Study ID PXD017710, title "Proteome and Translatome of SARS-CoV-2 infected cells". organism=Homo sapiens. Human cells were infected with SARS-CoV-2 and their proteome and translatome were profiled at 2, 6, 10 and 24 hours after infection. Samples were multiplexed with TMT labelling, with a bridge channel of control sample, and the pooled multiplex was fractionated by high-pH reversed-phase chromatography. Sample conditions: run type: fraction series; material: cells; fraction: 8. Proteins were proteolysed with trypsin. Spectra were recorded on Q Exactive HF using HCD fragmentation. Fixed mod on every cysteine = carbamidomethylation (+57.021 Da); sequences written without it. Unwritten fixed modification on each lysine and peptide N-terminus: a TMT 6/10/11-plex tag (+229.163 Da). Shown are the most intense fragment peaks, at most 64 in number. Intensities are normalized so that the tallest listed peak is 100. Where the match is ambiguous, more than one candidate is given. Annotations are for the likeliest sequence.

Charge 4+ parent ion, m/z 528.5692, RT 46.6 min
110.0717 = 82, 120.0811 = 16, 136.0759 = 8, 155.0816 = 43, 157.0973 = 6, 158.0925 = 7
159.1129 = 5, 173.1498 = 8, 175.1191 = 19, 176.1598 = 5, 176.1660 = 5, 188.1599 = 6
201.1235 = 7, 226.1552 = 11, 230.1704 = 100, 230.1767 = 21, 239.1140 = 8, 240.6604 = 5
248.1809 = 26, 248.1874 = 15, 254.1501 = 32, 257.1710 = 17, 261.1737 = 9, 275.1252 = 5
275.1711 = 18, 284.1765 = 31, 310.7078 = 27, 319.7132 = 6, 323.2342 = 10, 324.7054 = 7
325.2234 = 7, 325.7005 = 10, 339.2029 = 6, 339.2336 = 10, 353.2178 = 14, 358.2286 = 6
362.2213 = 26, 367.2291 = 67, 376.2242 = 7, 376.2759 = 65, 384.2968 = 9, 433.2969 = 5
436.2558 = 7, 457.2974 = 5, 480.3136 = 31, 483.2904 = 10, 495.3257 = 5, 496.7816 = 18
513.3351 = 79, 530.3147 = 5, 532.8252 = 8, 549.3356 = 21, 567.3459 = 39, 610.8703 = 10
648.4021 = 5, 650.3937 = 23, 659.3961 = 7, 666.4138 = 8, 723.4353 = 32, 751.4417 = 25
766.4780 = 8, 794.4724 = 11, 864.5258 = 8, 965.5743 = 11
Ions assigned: 376.2759 -> y1+, 513.3351 -> y2+, 257.1710 -> y2++, 650.3937 -> y3+, 325.7005 -> y3++, 751.4417 -> y4+, 376.2242 -> y4++, 864.5258 -> y5+, 965.5743 -> y6+, 483.2904 -> y6++, 532.8252 -> y7++, 610.8703 -> y9++, 659.3961 -> y10++, 367.2291 -> b1+, 480.3136 -> b2+, 240.6604 -> b2++, 567.3459 -> b3+, 284.1765 -> b3++, 666.4138 -> b4+, 723.4353 -> b5+, 362.2213 -> b5++, 794.4724 -> b6+, 495.3257 -> y2-H2O+, 549.3356 -> b3-H2O+, 275.1711 -> b3-H2O++, 648.4021 -> b4-H2O+, 324.7054 -> b4-H2O++, 353.2178 -> b5-H2O++, 339.2336 -> a1+, 766.4780 -> a6+, 155.0816 -> internal-PG, 157.0973 -> internal-VG, 201.1235 -> internal-LS, 239.1140 -> internal-TH, 254.1501 -> internal-PGV, 275.1252 -> internal-HH, 110.0717 -> immonium H, 230.1704 -> tag ion
Candidate: HLSVGAPGVVTITHHK
Assignment confidence: 0.99
Molecular formula: C90[13C]8H161N25[15N]2O24 | Matched intensity: 77% | Bonds covered: 14 of 15 | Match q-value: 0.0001 | Protein match: Oxysterol-binding protein-related protein 10 (OSBPL10, Q9BXB5) | Organism: Homo sapiens | Stretches of unproven order: G8-V9